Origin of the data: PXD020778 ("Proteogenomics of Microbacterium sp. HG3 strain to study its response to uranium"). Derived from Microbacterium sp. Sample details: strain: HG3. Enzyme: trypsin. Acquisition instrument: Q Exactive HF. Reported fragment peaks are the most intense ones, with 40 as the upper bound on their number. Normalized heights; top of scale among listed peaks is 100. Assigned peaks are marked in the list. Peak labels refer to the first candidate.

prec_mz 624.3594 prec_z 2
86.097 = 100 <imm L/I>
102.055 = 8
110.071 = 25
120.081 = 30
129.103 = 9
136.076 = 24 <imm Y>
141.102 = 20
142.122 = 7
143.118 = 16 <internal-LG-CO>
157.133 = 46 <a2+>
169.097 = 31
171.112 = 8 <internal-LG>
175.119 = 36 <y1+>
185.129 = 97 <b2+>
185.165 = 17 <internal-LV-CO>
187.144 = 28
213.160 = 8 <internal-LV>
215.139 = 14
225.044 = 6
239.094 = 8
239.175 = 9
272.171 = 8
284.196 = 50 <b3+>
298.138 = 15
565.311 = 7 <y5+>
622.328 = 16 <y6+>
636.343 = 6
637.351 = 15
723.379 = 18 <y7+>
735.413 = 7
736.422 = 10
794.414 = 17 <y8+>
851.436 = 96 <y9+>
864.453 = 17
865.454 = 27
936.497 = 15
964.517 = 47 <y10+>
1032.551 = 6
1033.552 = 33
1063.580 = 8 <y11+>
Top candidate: ALVLGATGYIGGR, 85% / ALVLGATGYLGGR, 10%
These differ only by I and L, which have the same mass.
Chemical formula: C56H94N16O16
Monoisotopic mass: 1246.7034 Da
Share of listed intensity explained: 63%
Stretches of unproven order: A1-L2, Y9-G12